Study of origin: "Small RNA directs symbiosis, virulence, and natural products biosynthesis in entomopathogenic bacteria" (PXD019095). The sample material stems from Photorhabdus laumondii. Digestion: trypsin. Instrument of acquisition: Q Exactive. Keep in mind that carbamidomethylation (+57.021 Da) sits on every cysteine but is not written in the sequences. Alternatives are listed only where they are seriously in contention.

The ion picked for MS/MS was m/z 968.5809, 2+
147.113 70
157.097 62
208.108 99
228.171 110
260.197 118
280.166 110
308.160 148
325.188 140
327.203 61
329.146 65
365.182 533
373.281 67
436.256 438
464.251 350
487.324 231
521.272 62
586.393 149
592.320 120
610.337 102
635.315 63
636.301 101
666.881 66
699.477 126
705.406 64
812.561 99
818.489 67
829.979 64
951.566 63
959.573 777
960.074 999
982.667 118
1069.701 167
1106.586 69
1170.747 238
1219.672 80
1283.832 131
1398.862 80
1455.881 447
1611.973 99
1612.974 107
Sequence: QPVGVGDLTSGLLLVNLLK 99%
Molecular formula: C88H154N22O26
Theoretical neutral mass: 1935.1405 Da
Explained intensity: 83%
Backbone bonds with an ion: 14 of 18
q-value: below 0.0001
Species: Photorhabdus laumondii
Measured neutral mass: 1935.147 Da
Fragment matches:
parent-NH3²⁺: 960.074
parent-H2O²⁺: 959.573
b4-NH3: 365.182
y14: 1455.881
b5-NH3: 464.251
y11: 1170.747
y4: 487.324
y10: 1069.701
y5: 586.393
b3-NH3: 308.160
b3: 325.188
y12: 1283.832
y6: 699.477
y9: 982.667
y2: 260.197
y16 iso1: 1612.974
b7-NH3: 636.301
y16: 1611.973
b2-H2O: 208.108
y7: 812.561
b13-H2O: 1219.672
y13: 1398.862
y1: 147.113
b12-H2O: 1106.586
y3: 373.281
internal-GVGD: 329.146
b7-H2O: 635.315
internal-VG: 157.097
b6-NH3: 521.272
internal-LVN: 327.203